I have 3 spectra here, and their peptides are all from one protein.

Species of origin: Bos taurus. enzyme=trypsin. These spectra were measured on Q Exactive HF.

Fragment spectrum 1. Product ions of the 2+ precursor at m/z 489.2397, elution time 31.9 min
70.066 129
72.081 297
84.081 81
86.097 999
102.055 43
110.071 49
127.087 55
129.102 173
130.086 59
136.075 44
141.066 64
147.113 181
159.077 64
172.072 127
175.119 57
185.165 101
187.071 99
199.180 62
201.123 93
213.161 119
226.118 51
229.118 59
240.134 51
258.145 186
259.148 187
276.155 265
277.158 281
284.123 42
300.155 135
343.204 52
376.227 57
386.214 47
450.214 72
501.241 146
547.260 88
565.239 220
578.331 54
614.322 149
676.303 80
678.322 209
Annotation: 86.097 = imm L/I, 159.077 = a2, 175.119 = y1, 187.071 = b2, 300.155 = b3, 386.214 = y3-CH4SO, 450.214 = y3, 501.241 = y4-CH4SO, 565.239 = y4, 614.322 = y5-CH4SO, 678.322 = y5
Sequences that fit:
1) ADILDQM(+15.99)R	99%

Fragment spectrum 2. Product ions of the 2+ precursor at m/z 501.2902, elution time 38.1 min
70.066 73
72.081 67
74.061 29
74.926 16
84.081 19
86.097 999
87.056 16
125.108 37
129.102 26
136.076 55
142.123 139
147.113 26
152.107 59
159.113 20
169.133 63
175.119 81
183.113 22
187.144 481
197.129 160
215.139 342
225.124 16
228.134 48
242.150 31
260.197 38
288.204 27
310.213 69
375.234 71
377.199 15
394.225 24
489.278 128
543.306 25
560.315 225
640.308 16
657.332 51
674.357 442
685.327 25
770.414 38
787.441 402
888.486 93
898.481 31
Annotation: 74.061 = imm T, 86.097 = imm L/I, 87.056 = imm N, 175.119 = y1, 187.144 = a2, 197.129 = b2-H2O, 215.139 = b2, 228.134 = internal LN, 288.204 = y2, 310.213 = b3-H2O, 375.234 = y3, 394.225 = y7 2+, 489.278 = y4, 560.315 = y5, 657.332 = y6-NH3, 674.357 = y6, 770.414 = y7-NH3, 787.441 = y7, 888.486 = y8
Sequences that fit:
1) LTLNANSIR	99%

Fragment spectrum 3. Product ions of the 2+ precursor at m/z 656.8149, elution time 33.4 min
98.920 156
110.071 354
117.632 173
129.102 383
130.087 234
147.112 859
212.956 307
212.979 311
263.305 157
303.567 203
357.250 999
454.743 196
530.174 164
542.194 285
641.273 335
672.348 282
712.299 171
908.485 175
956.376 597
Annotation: 110.071 = imm H, 129.102 = y1-H2O, 130.087 = y1-NH3, 147.112 = y1, 357.250 = y3, 454.743 = y8 2+, 542.194 = b4, 641.273 = b5, 672.348 = y6, 712.299 = b6, 908.485 = y8, 956.376 = b8
Sequences that fit:
1) (+42.01)-TSC(+71.04)HVAEDPIK	99%

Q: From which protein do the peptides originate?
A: Aspartoacylase (ASPA, P46446).

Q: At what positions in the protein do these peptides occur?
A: TSCHVAEDPIK (2-12), ADILDQMR (189-196), LTLNANSIR (301-309).

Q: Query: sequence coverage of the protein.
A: Sequence coverage is 9% (28 of 313 residues).